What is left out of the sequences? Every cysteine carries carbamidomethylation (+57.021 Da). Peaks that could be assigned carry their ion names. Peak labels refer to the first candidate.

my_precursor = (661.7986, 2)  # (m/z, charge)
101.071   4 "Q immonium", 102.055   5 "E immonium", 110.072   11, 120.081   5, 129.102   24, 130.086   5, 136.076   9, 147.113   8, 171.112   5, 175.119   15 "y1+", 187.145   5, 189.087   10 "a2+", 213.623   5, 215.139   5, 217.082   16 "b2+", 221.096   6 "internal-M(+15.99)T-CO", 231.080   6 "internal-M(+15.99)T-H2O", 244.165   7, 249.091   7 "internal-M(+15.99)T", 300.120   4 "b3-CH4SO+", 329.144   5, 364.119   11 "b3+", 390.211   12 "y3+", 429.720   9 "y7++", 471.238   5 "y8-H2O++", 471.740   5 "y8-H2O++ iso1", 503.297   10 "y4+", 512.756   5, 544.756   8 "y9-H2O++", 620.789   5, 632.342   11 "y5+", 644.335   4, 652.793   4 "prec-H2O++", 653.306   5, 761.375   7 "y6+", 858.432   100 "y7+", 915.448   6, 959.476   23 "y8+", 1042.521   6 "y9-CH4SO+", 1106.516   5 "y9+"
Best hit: SEM(+15.99)TPEELSQR (confidence 99%)
Precursor error: +0.5 ppm | Backbone bonds with an ion: 8 of 10 | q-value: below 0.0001 | Measured neutral mass: 1321.583 Da | Stretches of unproven order: S1-E2, S9-Q10

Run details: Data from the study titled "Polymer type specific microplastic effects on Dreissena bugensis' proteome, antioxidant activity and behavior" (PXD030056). Organism: Dreissena rostriformis bugensis. Conditions of this sample: material: digestive gland. The digest was prepared with trypsin. Recorded on Q Exactive HF-X.